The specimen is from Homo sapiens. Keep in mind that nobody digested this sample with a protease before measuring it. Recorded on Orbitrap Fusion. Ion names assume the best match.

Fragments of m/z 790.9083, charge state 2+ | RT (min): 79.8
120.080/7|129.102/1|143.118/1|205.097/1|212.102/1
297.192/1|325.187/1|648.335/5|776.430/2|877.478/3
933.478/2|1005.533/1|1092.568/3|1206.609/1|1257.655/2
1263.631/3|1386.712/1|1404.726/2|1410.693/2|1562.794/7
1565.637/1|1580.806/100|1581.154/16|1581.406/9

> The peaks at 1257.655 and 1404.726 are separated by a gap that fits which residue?
The gap equals 147.071 and corresponds to phenylalanine (F), which has a residue mass of 147.068.

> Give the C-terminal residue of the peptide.
T (threonine).

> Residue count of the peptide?
16 residues in total.

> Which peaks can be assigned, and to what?
648.335 y7 | 776.430 y8 +K | 877.478 y9 +T | 1005.533 y10 +Q | 1092.568 y11 +S | 1206.609 y12 +N | 1263.631 y13 +G | 1410.693 y14 +F | 933.478 b9 | 1257.655 b13 | 1404.726 b14 +F | 1386.712 b14-H2O | 143.118 a2 | 1580.806 precursor | 212.102 int PGG | 325.187 int PGGL | 120.080 imm F

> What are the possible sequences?
GLFGNSQTKPGGLFGT (confidence 99%)

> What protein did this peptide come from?
Nuclear pore complex protein Nup98-Nup96 (NUP98, P52948), residues 50 to 65.

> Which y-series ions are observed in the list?
y7, y8, y9, y10, y11, y12, y13 and y14.